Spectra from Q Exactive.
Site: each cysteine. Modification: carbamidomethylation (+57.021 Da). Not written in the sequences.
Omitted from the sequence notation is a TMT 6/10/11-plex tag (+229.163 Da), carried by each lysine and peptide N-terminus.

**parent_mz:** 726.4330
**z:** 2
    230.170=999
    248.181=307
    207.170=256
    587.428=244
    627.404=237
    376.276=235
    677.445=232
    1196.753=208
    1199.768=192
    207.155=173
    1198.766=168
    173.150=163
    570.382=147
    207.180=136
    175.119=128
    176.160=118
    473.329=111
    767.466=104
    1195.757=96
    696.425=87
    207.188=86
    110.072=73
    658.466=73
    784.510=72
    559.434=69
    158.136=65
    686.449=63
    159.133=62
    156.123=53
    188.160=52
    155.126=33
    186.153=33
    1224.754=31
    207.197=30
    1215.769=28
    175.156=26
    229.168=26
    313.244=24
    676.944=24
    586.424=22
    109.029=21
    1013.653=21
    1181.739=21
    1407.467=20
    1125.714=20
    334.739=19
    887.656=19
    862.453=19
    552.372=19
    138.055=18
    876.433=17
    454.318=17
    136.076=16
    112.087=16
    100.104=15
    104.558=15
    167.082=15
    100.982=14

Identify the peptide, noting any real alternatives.
KAS(+79.97)GPPK
Match confidence: confident, 99%

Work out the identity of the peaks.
[(230.17, "intact tag"), (376.28, "y1"), (473.33, "y2"), (552.37, "y3-H2O"), (559.43, "a1"), (570.38, "y3"), (587.43, "b1"), (627.40, "y4"), (658.47, "b2"), (677.45, "parent-H3PO4^2+"), (696.43, "y5-H3PO4"), (767.47, "y6-H3PO4"), (784.51, "b4-H3PO4")]

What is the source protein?
Cysteine-rich protein 2 (CRIP2, P52943), residues 102 to 108.

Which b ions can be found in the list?
b1 and b2.

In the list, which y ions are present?
y1, y2, y3 and y4.